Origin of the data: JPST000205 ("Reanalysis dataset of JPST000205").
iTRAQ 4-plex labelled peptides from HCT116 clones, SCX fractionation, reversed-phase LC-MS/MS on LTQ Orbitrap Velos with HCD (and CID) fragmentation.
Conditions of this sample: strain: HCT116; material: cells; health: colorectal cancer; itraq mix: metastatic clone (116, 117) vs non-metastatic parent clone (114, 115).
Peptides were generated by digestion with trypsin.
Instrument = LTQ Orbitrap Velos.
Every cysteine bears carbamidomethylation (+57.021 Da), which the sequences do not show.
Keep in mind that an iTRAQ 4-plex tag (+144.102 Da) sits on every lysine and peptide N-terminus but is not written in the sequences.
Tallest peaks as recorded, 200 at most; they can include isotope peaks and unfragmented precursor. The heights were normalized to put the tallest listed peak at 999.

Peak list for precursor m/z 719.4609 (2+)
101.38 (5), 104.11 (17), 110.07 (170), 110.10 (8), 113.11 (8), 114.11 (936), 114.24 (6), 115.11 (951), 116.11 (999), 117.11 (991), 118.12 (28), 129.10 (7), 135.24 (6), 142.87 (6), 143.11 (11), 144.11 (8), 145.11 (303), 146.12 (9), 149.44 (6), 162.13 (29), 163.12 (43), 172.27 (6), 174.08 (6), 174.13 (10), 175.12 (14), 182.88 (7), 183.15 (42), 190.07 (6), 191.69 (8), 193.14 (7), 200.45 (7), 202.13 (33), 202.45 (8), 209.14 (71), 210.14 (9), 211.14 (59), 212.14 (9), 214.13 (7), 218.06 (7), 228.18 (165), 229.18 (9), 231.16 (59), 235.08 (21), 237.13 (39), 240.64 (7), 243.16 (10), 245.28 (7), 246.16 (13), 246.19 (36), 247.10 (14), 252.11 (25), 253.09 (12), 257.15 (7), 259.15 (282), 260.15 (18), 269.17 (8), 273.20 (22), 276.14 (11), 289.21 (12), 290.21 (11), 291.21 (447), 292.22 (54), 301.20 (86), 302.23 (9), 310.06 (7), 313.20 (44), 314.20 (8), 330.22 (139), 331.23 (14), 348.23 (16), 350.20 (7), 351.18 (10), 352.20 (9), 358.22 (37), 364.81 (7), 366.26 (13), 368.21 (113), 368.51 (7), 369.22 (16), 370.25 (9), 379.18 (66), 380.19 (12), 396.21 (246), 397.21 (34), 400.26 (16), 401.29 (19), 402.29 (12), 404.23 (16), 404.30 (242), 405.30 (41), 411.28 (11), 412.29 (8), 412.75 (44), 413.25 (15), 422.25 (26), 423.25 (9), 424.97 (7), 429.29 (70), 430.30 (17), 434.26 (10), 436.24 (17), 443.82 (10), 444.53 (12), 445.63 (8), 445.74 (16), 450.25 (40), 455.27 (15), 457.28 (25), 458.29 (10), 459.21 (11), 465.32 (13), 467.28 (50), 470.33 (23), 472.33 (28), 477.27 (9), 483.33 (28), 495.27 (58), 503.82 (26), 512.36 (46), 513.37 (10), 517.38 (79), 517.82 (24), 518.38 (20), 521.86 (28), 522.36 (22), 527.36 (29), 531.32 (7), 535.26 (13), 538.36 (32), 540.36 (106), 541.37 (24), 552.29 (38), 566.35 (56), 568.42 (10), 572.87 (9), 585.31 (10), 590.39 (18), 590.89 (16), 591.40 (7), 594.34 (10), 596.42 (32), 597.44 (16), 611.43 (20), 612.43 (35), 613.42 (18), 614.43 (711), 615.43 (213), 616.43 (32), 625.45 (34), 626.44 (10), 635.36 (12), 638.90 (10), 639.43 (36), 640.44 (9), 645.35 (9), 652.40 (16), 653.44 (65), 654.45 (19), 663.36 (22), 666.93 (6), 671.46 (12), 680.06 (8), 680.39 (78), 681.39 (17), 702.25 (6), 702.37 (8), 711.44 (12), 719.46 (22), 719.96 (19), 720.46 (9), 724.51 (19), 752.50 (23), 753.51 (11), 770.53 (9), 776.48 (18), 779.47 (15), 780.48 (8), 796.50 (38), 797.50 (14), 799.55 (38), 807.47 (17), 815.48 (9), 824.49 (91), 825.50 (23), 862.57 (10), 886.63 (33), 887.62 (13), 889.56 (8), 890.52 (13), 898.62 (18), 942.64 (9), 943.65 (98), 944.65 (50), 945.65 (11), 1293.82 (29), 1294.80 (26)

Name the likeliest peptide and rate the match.
NHVGKPLLK
Assignment confidence: fairly high

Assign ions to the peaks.
y1 at 291.21, y2 at 404.30, y3 at 517.38, y4 at 614.43, y5 at 886.63, y5(2+) at 443.82, y6 at 943.65, y6(2+) at 472.33, y7(2+) at 521.86, y8(2+) at 590.39, b1 at 259.15, b2 at 396.21, b3 at 495.27, b4 at 552.29, b5 at 824.49, b5(2+) at 412.75, b7(2+) at 517.82, y1-H2O at 273.20, y4-H2O at 596.42, b2-NH3 at 379.18, b3-H2O at 477.27, b5-NH3 at 807.47, a1 at 231.16, a2 at 368.21, a3 at 467.28, a5 at 796.50, precursor(2+) at 719.46, int PL-CO at 183.15, int HV-CO at 209.14, int PL at 211.14, int HV at 237.13, int GK-CO at 302.23, int GK at 330.22, int KP at 370.25, int VGK at 429.29, int KPL at 483.33, int GKPL at 540.36, int HVGK at 566.35, H immonium at 110.07, whole tag at 145.11, reporter at 114.11, reporter at 115.11, reporter at 116.11, reporter at 117.11, reporter 13C at 118.12, int HV-CO 13C at 210.14, int PL 13C at 212.14, b1 13C at 260.15, y1 13C at 292.22, int GK 13C at 331.23, a2 13C at 369.22, b2-NH3 13C at 380.19, b2 13C at 397.21, y2 13C at 405.30, b5(2+) 13C at 413.25, int VGK 13C at 430.30, y3 13C at 518.38, y7(2+) 13C at 522.36, int GKPL 13C at 541.37, y8(2+) 13C at 590.89, y8(2+) 13C2 at 591.40, y4 13C at 615.43, y4 13C2 at 616.43, precursor(2+) 13C at 719.96, precursor(2+) 13C2 at 720.46, a5 13C at 797.50, b5 13C at 825.50, y5 13C at 887.62, y6 13C at 944.65, y6 13C2 at 945.65